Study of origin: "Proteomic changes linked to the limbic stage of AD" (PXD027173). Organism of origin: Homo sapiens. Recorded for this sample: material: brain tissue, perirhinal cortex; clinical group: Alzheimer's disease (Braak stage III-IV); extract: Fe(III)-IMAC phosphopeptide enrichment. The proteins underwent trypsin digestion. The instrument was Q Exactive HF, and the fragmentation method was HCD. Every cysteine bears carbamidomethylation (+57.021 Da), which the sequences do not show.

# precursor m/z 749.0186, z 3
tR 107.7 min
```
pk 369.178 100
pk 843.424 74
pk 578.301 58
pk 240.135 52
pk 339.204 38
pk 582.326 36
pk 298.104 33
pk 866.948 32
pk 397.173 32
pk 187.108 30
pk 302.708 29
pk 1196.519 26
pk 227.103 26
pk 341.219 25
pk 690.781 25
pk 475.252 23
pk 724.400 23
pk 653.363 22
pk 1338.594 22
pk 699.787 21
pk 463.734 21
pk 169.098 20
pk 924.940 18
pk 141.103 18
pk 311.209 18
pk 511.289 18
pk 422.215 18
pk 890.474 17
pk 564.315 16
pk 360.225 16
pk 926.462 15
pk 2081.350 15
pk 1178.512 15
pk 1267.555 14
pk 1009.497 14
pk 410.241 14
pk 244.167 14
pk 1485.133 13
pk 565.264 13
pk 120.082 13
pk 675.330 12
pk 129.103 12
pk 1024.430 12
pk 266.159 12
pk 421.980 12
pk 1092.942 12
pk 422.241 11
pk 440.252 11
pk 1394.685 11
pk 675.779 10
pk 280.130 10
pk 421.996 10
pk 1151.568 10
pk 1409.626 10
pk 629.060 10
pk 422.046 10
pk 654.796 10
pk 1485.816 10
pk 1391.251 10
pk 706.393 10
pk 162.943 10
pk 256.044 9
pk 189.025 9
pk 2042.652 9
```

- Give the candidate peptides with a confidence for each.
    (pyro)-QADVPAAVTAAAATT(ph)PAAEDAAAK | 0.99

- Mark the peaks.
  129.103 [y1-H2O]; 240.135 [int. PAA]; 298.104 [b3]; 339.204 [int. VPAA]; 360.225 [y4]; 369.178 [a4]; 397.173 [b4]; 422.215 [y9++]; 440.252 [int. PAAVT]; 463.734 [y10-H3PO4++]; 475.252 [y5]; 511.289 [int. PAAVTA]; 565.264 [b6]; 675.330 [y7]; 843.424 [y9]; 924.940 [y20++]; 926.462 [y10-H3PO4]; 1024.430 [y10]; 1178.512 [y12-H2O]; 1196.519 [y12]; 1267.555 [y13]; 1338.594 [y14]; 1409.626 [y15]

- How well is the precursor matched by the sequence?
  Calculated m/z 749.0177 implies an error of +1.3 ppm.

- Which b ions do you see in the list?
  b3, b4 and b6.

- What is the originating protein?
  Neuromodulin (GAP43, P17677), residues 167 to 190.